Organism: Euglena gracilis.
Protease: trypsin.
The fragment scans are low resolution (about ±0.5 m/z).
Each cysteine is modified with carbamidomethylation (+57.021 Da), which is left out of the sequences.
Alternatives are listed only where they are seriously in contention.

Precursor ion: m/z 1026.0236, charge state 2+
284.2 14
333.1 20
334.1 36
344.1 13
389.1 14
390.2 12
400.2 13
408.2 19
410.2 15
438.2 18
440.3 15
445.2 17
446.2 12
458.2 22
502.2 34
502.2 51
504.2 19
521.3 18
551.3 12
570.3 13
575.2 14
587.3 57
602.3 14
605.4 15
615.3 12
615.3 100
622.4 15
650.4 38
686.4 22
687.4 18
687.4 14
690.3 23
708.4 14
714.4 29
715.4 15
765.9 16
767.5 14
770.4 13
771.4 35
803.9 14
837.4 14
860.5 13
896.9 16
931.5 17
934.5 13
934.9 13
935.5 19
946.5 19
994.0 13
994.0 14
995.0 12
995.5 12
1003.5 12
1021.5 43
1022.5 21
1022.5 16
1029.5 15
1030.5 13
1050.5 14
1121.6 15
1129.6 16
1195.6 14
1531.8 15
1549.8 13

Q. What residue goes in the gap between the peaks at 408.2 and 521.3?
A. The peaks are 113.1 apart, matching leucine or isoleucine (L/I) with residue mass 113.1.

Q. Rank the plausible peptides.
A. LAM[Oxidation]LGIVGCVGQEWLFNK, very strong

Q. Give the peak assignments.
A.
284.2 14 ?
333.1 20 ?
334.1 36 ?
344.1 13 ?
389.1 14 ?
390.2 12 ?
400.2 13 ?
408.2 19 y3
410.2 15 ?
438.2 18 ?
440.3 15 ?
445.2 17 b4
446.2 12 ?
458.2 22 ?
502.2 34 ?
502.2 51 b5
504.2 19 y4-NH3
521.3 18 y4
551.3 12 ?
570.3 13 ?
575.2 14 ?
587.3 57 a6
602.3 14 ?
605.4 15 ?
615.3 12 ?
615.3 100 b6
622.4 15 ?
650.4 38 ?
686.4 22 a7
687.4 18 ?
687.4 14 ?
690.3 23 y5-NH3
708.4 14 ?
714.4 29 b7
715.4 15 b7 iso1
765.9 16 ?
767.5 14 ?
770.4 13 ?
771.4 35 b8
803.9 14 y14++
837.4 14 ?
860.5 13 y15++
896.9 16 ?
931.5 17 b9
934.5 13 ?
934.9 13 ?
935.5 19 ?
946.5 19 y7-H2O
994.0 13 ?
994.0 14 ?
995.0 12 ?
995.5 12 ?
1003.5 12 y8-H2O
1021.5 43 y8
1022.5 21 y8 iso1
1022.5 16 ?
1029.5 15 ?
1030.5 13 ?
1050.5 14 ?
1121.6 15 ?
1129.6 16 ?
1195.6 14 ?
1531.8 15 y13-H2O
1549.8 13 y13